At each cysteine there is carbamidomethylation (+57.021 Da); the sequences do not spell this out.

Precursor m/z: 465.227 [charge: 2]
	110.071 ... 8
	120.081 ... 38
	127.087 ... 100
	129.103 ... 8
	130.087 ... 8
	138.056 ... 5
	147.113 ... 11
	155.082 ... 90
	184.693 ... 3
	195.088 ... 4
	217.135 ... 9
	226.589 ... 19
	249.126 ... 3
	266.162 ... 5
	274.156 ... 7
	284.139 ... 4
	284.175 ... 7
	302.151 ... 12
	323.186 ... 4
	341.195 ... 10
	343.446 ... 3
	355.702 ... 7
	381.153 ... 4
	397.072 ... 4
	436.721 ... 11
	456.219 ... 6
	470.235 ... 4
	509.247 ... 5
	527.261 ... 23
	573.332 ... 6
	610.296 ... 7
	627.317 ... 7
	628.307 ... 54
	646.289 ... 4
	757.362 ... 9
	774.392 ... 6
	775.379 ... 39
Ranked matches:
1) GPFTGQ[Deamidated]GHK [secure, 99%]
Modifications: deamidation on Q6
Share of listed intensity explained: 87%
Bond coverage: 8 of 8
Residues the ladder does not order: none
Explained peaks:
147.113,y1
284.175,y2
341.195,y3
470.235,y4
527.261,y5
628.307,y6
775.379,y7
436.721,y8 2+
155.082,b2
302.151,b3
646.289,b7
129.103,y1-H2O
130.087,y1-NH3
266.162,y2-H2O
323.186,y3-H2O
610.296,y6-H2O
757.362,y7-H2O
284.139,b3-H2O
127.087,a2
274.156,a3
456.219,parent-H2O 2+
195.088,GH internal
249.126,FT internal
381.153,GQ[Deamidated]GH internal
110.071,imm. H
120.081,imm. F

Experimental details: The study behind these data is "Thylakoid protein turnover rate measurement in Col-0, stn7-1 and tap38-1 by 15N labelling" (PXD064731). Sample from Arabidopsis thaliana. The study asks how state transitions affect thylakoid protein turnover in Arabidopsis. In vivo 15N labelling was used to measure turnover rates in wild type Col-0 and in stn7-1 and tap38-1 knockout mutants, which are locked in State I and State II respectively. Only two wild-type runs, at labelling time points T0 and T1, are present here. The peptides come from proteins digested with trypsin. Peptides were fragmented with HCD and the spectra were recorded on Orbitrap Exploris 240.